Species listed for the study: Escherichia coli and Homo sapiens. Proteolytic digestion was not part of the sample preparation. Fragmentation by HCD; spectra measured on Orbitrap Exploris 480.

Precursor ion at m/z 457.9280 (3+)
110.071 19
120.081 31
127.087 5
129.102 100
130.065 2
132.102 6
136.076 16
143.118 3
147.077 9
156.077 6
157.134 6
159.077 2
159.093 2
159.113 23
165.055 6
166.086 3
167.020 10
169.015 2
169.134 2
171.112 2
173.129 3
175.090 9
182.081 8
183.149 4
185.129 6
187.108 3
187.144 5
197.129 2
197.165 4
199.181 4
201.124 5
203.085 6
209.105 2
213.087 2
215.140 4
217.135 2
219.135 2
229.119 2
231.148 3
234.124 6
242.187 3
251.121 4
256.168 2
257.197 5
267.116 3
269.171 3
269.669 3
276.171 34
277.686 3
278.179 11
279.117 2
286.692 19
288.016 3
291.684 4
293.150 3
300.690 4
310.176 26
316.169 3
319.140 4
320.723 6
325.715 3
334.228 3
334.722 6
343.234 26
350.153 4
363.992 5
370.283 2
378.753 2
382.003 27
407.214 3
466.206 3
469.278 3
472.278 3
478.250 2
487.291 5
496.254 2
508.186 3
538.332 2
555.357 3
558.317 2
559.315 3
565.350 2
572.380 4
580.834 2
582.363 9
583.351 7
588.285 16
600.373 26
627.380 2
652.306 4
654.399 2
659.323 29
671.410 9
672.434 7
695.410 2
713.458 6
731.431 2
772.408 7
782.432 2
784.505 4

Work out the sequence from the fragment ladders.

Neutral mass 1370.762 Da (precursor m/z 457.9280, 3+).

Starting from water plus a proton (19.018), the y series reads from the C-terminus:
y1 182.081: +163.063 = Y
y2 310.176: +128.095 = K
y4 588.285: +278.109 = tentatively D + Y, or F + M, order unknown
y5 659.323: +71.038 = A
y6 772.408: +113.085 = L/I
Delta mass, final y ion to intact peptide (MH+): 599.36 = an open gap

With a proton (1.007) as the starting point, the b ladder from the N-terminus reads:
b2 257.197: +256.190 = possibly K + K
b4 487.291: +230.094 = tentatively E + T, or M + V, order unknown
b5 600.373: +113.082 = L/I
b6 713.458: +113.085 = L/I

Combined: (256.190 Da)(230.094 Da)LLA(278.109 Da)KY. These steps give only the mass of each gap. Read L as L or I.

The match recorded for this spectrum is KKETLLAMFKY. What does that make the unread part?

KK accounts for the 256.190 gap (calc. 256.190).
ET accounts for the 230.094 gap (calc. 230.090).
MF accounts for the 278.109 gap (calc. 278.109).
Total: 1370.763 Da calculated, 1370.762 Da from the precursor.

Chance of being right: 0.99
Labelled peaks: y(1) 182.081, y(2) 310.176, y(4) 588.285, y(5) 659.323, y(6) 772.408, b(2) 257.197, b(2)(2+) 129.102, b(4) 487.291, b(5) 600.373, b(5)(2+) 300.690, b(6) 713.458, y(2)-NH3 293.150, y(2)-NH3(2+) 147.077, b(4)-H2O 469.278, b(5)-H2O 582.363, b(5)-NH3 583.351, b(5)-H2O(2+) 291.684, a(5) 572.380, LA-CO internal 157.134, AM-CO internal 175.090, LA internal 185.129, TL-CO internal 187.144, TL-H2O internal 197.129, AM internal 203.085, TL internal 215.140, MF-CO internal 251.121, FK internal 276.171, MF internal 279.117, LAM internal 316.169, AMF internal 350.153, MFK internal 407.214, KETL internal 472.278, AMFK internal 478.250, immonium F 120.081, immonium Y 136.076